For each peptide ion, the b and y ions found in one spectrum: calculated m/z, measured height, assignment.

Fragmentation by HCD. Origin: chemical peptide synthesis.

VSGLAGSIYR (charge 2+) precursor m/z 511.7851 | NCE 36
175.119	17	y1
187.108	20	b2
244.129	17	b3
338.182	6	y2
357.213	2	b4
451.266	4	y3
538.298	9	y4
595.320	65	y5
666.357	100	y6
779.441	10	y7
836.462	56	y8
923.495	52	y9

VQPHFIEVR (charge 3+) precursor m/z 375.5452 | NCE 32
175.119	25	y1
228.134	11	b2
274.187	61	y2
400.724	58	y6(2+)
403.230	20	y3
449.251	9	y7(2+)
462.246	2	b4
516.314	45	y4
663.382	100	y5
800.441	30	y6

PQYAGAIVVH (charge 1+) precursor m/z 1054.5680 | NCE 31
156.077	33	y1
226.119	52	b2
255.145	17	y2
354.214	19	y3
389.182	57	b3
460.219	38	b4
467.298	16	y4
517.241	17	b5
538.335	5	y5
588.278	100	b6
595.356	15	y6
666.393	6	y7
701.362	97	b7
800.430	64	b8
829.457	8	y8
899.499	28	b9

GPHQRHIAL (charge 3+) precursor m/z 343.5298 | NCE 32
132.102	63	y1
155.081	13	b2
203.139	15	y2
288.654	13	b5(2+)
292.140	10	b3
357.183	100	b6(2+)
413.725	8	b7(2+)
420.199	10	b4
437.754	5	y7(2+)
576.300	53	b5
609.383	3	y5
713.359	48	b6
737.442	7	y6

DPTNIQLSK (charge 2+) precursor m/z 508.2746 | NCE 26
147.113	20	y1
213.087	41	b2
234.145	55	y2
314.135	30	b3
347.229	44	y3
351.711	2	y6(2+)
402.235	13	y7(2+)
428.178	20	b4
450.761	98	y8(2+)
475.287	57	y4
541.262	21	b5
588.372	56	y5
669.320	11	b6
702.414	95	y6
782.404	10	b7
803.462	100	y7
869.436	4	b8
900.515	3	y8

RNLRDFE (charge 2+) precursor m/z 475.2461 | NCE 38
148.060	17	y1
270.672	12	b4(2+)
271.151	5	b2
295.129	9	y2
328.185	100	b5(2+)
384.235	15	b3
401.720	4	b6(2+)
540.336	3	b4
566.257	3	y4
679.341	9	y5
793.384	18	y6

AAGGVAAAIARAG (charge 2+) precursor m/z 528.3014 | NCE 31
143.081	11	b2
200.103	4	b3
257.124	25	b4
303.178	4	y3
356.193	23	b5
374.215	14	y4
400.243	2	y9(2+)
427.230	12	b6
487.299	20	y5
498.267	6	b7
558.336	37	y6
569.304	4	b8
629.373	49	y7
700.410	100	y8
799.478	9	y9
856.500	6	y10
913.521	20	y11

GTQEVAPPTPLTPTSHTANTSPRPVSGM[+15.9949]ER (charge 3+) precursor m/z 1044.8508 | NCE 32
159.076	8	b2
175.119	20	y1
287.135	24	b3
416.178	56	b4
515.246	20	b5
586.283	24	b6
683.336	8	b7
881.436	16	b9
970.966	32	y18(2+)
1021.490	12	y19(2+)
1045.013	28	b21(2+)
1126.558	28	y21(2+)
1177.082	8	y22(2+)
1220.117	16	b24(2+)
1225.608	36	y23(2+)
1274.135	100	y24(2+)
1309.653	24	y25(2+)